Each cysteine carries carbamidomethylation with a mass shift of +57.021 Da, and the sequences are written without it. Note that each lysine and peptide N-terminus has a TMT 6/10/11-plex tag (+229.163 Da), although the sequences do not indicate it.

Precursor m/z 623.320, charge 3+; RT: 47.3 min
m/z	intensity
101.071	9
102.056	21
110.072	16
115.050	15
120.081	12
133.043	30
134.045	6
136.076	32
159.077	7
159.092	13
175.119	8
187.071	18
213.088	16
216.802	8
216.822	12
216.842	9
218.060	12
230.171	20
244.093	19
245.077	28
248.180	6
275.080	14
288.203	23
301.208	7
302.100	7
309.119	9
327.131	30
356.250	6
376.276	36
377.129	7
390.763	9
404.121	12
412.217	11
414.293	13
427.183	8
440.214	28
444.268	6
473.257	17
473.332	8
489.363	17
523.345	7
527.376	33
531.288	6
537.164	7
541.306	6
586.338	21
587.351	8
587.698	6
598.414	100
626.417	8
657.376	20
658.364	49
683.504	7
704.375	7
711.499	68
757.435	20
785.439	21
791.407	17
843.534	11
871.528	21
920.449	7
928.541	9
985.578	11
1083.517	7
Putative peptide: DQLAQYESGLMDLR
Chance of being right: 0.99
Modifications: only the fixed ones
Elemental formula: C77[13C]4H131N20[15N]O27S
Calculated mass: 1866.9349 Da
Matched intensity: 23%
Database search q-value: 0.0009
From protein: Laminin subunit alpha-5 (Lama5, F1MAN8)
Position in protein: 2370-2383
Protein's organism: Rattus norvegicus
Residues the ladder does not order: D1-Q2, G9-D12
Peak labels:
101.071	9	imm Q
102.056	21	imm E
110.072	16	unassigned
115.050	15	unassigned
120.081	12	unassigned
133.043	30	unassigned
134.045	6	unassigned
136.076	32	imm Y
159.077	7	unassigned
159.092	13	unassigned
175.119	8	y1
187.071	18	unassigned
213.088	16	unassigned
216.802	8	unassigned
216.822	12	unassigned
216.842	9	unassigned
218.060	12	unassigned
230.171	20	cleaved tag
244.093	19	unassigned
245.077	28	unassigned
248.180	6	unassigned
275.080	14	unassigned
288.203	23	y2
301.208	7	unassigned
302.100	7	unassigned
309.119	9	unassigned
327.131	30	unassigned
356.250	6	unassigned
376.276	36	unassigned
377.129	7	unassigned
390.763	9	unassigned
404.121	12	unassigned
412.217	11	unassigned
414.293	13	unassigned
427.183	8	unassigned
440.214	28	unassigned
444.268	6	unassigned
473.257	17	b2
473.332	8	unassigned
489.363	17	unassigned
523.345	7	unassigned
527.376	33	unassigned
531.288	6	unassigned
537.164	7	unassigned
541.306	6	unassigned
586.338	21	b3
587.351	8	unassigned
587.698	6	unassigned
598.414	100	unassigned
626.417	8	unassigned
657.376	20	b4
658.364	49	unassigned
683.504	7	unassigned
704.375	7	y6
711.499	68	unassigned
757.435	20	a5
785.439	21	b5
791.407	17	y7
843.534	11	unassigned
871.528	21	unassigned
920.449	7	y8
928.541	9	unassigned
985.578	11	unassigned
1083.517	7	y9

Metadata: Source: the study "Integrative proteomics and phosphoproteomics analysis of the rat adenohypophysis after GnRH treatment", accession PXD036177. Taxonomy: Rattus norvegicus. Sample conditions: material: adenohypophysis; multiplexed conditions: negative control and GnRH (gonadorelin) treated. The protease here was trypsin. MS instrument: Q Exactive HF | fragmentation: HCD.